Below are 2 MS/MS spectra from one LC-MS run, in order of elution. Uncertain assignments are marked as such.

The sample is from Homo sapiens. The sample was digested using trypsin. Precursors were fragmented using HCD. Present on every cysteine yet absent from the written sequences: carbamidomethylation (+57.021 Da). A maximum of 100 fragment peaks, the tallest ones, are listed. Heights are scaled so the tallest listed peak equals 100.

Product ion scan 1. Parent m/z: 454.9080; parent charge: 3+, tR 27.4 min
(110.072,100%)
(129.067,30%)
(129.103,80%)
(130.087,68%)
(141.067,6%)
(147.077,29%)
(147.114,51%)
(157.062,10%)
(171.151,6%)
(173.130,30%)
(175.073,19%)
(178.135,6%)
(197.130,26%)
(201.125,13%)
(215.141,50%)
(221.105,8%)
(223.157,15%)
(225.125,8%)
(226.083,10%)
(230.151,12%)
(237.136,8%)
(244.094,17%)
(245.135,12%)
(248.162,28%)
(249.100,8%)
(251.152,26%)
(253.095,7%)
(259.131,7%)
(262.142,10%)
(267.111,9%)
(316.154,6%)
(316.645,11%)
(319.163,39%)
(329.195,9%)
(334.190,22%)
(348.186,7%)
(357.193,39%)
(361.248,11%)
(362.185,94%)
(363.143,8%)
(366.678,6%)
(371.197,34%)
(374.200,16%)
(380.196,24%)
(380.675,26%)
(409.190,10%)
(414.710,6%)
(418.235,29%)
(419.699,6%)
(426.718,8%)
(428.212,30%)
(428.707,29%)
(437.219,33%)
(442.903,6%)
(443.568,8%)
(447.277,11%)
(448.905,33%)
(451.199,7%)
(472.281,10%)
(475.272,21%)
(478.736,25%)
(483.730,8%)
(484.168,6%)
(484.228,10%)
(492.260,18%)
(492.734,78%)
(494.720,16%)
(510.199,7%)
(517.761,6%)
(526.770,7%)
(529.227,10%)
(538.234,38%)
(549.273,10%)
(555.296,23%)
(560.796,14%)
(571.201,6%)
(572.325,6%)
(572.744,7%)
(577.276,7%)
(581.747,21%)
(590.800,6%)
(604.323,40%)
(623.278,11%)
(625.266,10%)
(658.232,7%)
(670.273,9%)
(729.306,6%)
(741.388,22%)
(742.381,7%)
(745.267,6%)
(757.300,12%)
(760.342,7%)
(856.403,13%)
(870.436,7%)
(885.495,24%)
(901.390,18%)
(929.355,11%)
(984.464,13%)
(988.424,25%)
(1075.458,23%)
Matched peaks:
147.114 y1
248.162 y2
361.248 y3
741.388 y6
371.197 y6++
870.436 y7
492.260 y8++
560.796 y9++
374.200 y9+++
380.196 b3
437.219 b7++
129.103 y1-H2O
130.087 y1-NH3
230.151 y2-H2O
472.281 y4-H2O
237.136 y4-NH3++
426.718 y7-H2O++
225.125 b2-H2O
362.185 b3-H2O
475.272 b4-H2O
856.403 b7-NH3
428.212 b7-H2O++
428.707 b7-NH3++
984.464 b8-H2O
492.734 b8-H2O++
549.273 b9-H2O++
215.141 a2
448.905 p-H2O+++
223.157 internal-LH-CO
244.094 internal-NQ(deam)
249.100 internal-EH-H2O
251.152 internal-LH
267.111 internal-EH
510.199 internal-EHNQ(deam)
110.072 imm(H)
Top candidate: ELHLEHNQ(deam)LTK, probability 0.55; alternatively ELHLEHN(deam)QLTK, probability 0.45

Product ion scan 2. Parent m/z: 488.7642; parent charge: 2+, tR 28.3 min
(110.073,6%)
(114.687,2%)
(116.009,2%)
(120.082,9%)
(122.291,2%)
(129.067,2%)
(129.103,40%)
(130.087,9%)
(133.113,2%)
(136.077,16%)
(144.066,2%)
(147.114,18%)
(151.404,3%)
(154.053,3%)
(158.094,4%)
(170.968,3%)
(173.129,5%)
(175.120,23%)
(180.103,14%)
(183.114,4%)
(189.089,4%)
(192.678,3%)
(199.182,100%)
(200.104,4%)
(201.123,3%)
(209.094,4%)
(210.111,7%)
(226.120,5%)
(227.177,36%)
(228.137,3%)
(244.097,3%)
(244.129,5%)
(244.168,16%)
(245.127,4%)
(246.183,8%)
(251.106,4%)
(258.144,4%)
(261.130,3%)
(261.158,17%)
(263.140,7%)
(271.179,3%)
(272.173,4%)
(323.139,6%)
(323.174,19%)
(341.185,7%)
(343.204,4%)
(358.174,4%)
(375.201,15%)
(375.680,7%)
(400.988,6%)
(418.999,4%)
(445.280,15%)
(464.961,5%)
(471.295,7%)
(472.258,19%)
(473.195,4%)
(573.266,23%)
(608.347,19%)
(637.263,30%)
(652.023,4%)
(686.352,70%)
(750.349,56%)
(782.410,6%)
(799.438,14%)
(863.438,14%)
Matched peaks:
147.114 y1
261.158 y2
375.201 y3
637.263 y5
750.349 y6
375.680 y6++
863.438 y7
227.177 b2
129.103 y1-H2O
130.087 y1-NH3
244.129 y2-NH3
358.174 y3-NH3
573.266 y5-CH4SO
686.352 y6-CH4SO
799.438 y7-CH4SO
199.182 a2
261.130 internal-LM(ox)
Top candidate: ILLM(ox)DNNK, probability 0.99